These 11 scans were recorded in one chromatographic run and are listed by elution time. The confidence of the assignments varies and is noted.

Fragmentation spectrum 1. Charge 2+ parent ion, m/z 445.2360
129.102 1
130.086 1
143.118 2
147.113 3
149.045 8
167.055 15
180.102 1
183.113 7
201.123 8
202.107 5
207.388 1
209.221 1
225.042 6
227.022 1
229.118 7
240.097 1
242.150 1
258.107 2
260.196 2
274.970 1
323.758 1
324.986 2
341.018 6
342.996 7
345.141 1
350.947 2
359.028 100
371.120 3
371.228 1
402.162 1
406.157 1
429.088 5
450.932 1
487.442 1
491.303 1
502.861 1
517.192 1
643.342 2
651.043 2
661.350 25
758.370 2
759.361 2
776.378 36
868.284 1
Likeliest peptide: IDGSEQLK
Match confidence: 80%
Also possible: none of these [20%]
Ion assignments: y7 776.38, y6 661.35, a2 201.12, b2 229.12, y1 147.11, y2 260.20, y7-H2O 758.37, y6-H2O 643.34, int. SEQ 345.14, int. GSEQ 402.16, y3-NH3 371.23, y1-NH3 130.09, y1-H2O 129.10

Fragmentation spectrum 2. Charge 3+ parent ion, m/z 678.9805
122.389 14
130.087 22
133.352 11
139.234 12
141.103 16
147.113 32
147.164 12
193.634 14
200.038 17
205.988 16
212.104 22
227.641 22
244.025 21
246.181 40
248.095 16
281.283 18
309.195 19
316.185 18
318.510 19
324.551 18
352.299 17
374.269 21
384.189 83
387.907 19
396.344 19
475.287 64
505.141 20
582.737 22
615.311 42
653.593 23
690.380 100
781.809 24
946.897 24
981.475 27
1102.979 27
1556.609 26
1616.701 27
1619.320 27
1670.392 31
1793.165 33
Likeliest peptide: not identified

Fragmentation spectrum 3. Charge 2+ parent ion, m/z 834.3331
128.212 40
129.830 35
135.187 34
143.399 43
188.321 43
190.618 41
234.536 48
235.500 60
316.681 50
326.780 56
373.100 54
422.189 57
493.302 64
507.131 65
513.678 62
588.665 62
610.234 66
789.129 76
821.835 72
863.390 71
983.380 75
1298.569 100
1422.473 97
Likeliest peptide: unknown

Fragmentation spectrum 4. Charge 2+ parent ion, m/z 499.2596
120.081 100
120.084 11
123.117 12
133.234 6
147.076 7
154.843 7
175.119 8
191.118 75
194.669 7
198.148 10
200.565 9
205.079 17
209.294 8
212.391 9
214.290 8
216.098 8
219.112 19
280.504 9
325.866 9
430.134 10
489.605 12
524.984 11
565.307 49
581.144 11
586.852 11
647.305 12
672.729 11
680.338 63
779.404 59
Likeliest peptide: AFVDYLNR
Match confidence: 85%
Also possible: none of these [15%]
Modifications: none | Bonds covered: 4 of 7 | Protein's organism: Candidatus Thiodictyon | Residues the ladder does not order: A1-F2, Y5-N7
Ion assignments: F immonium 120.08, a2 191.12, y5 680.34, y6 779.40, y4 565.31, b2 219.11, y1 175.12

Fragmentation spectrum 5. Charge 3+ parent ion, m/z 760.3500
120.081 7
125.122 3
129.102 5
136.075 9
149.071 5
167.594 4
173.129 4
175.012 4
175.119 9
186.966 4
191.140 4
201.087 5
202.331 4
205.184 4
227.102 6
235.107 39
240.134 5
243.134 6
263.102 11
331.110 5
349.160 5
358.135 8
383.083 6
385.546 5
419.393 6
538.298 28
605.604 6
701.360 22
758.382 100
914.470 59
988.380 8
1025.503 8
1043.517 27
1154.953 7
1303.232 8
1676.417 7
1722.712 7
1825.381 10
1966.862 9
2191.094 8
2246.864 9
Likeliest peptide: no confident match

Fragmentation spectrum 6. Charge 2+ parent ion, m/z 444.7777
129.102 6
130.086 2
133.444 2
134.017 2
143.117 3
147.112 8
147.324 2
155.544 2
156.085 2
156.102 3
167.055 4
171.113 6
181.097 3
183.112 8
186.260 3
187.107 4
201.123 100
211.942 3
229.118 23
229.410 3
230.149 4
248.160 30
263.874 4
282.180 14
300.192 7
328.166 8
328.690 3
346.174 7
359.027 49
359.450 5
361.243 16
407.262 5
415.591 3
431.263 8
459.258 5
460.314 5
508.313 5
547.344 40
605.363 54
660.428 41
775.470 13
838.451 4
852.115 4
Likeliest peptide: DLISVITK
Match confidence: 90%
Modifications: none | Bonds covered: 6 of 7 | Protein's organism: Candidatus Thiodictyon | Residues the ladder does not order: D1-L2
Ion assignments: a2 201.12, y6 660.43, y5 547.34, y2 248.16, b2 229.12, y3 361.24, int. ISV-H2O 282.18, y1 147.11, int. ISV 300.19, y1-H2O 129.10, y4 460.31, y2-H2O 230.15, int. SV 187.11, y1-NH3 130.09

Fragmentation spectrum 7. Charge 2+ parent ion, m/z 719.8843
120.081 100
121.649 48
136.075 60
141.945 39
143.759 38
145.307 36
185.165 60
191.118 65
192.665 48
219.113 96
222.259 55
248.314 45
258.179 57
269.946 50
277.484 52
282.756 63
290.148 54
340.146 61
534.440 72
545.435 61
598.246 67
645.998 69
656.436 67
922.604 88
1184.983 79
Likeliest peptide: none found

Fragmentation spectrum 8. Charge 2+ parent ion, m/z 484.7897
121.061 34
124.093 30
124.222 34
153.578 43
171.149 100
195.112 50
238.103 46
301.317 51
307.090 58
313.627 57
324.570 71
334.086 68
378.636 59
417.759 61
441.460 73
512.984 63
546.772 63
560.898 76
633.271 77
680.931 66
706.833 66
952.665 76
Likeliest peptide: none found

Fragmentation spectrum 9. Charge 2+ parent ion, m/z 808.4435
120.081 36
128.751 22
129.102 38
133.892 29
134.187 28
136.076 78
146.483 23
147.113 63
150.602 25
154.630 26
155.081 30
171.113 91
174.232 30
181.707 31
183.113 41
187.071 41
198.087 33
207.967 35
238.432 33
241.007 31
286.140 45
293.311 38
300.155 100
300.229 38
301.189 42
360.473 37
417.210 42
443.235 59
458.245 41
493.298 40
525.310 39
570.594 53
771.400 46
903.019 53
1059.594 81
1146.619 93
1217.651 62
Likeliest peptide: IGEVASGFVYYVALK
Match confidence: 90%
Modifications: none | Bonds covered: 6 of 14 | Protein's organism: Candidatus Thiodictyon | Residues the ladder does not order: I1-G2, G7-L14
Ion assignments: b3 300.16, y10 1146.62, b2 171.11, y9 1059.59, Y immonium 136.08, y1 147.11, y11 1217.65, int. GEV 286.14, y1-H2O 129.10, F immonium 120.08

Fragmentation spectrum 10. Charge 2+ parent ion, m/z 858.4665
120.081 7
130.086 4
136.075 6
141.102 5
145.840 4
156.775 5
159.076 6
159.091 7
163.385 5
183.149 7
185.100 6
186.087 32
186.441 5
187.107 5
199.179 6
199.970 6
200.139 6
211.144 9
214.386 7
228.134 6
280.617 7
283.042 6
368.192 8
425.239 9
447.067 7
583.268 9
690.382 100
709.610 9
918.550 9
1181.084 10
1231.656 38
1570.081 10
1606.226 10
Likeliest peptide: ANLSVAEDIIPIGEFK
Match confidence: 60%
Also possible: none of these [40%]
Ion assignments: y6 690.38, y11 1231.66, b2 186.09, int. IP 211.14, b4-H2O 368.19, F immonium 120.08, int. IP-CO 183.15, int. NL-CO 200.14, int. NL 228.13, int. SV 187.11, y1-NH3 130.09

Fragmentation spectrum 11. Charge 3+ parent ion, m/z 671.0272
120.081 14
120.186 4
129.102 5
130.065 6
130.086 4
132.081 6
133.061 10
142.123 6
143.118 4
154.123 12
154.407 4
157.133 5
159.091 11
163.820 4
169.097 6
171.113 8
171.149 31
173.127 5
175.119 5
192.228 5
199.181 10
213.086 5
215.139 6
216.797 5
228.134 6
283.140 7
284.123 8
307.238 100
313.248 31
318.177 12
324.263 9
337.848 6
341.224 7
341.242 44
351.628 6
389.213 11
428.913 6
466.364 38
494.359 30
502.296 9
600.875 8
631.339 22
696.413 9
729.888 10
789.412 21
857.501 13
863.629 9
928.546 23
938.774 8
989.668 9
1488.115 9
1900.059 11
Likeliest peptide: GAQGALVWDGQALIEIAGNK
Match confidence: 90%
Modifications: none | Bonds covered: 6 of 19 | Protein's organism: Candidatus Thiodictyon | Residues the ladder does not order: G1-Q11, G18-K20
Ion assignments: y9 928.55, y6 631.34, y8 857.50, y3 318.18, W immonium 159.09, y4 389.21, y5 502.30, y1-H2O 129.10, y1-NH3 130.09

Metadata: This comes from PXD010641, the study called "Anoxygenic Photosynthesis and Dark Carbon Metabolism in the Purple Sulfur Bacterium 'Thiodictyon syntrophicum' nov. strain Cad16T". Material from Candidatus Thiodictyon syntrophicum str. Cad16 was analysed. Purple sulfur bacterium str. Cad16T cultures were incubated in dialysis bags in the Lake Cadagno chemocline for three months. Samples were taken during day (light) and night (dark) to compare the proteome by label-free quantitative proteomics. Recorded for this sample: strain: Cad16T; genome: GCA_002813775.1; material: cells from in situ dialysis bag culture; medium: autotrophic Pfennig's medium II; setting: Lake Cadagno chemocline, in situ. The enzyme used for digestion was trypsin. Acquired on Q Exactive with HCD.